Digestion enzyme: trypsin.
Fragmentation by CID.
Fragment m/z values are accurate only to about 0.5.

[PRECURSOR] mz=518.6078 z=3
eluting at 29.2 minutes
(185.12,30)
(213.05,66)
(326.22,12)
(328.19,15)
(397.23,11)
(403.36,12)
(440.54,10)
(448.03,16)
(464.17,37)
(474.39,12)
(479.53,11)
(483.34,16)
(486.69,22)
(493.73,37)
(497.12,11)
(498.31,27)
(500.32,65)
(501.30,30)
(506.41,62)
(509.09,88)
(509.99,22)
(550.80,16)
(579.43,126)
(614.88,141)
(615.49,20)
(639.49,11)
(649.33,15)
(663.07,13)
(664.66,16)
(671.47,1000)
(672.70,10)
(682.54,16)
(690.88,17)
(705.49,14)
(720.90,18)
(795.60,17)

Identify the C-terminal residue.
K, that is, lysine.

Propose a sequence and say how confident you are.
IVLAGAGGIDHQQM[Oxidation]K [secure]

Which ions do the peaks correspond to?
486.69	y8++
579.43	y11++
614.88	y12++
671.47	y13++
213.05	b2
506.41	y9-H2O++
493.73	b11-H2O++
185.12	a2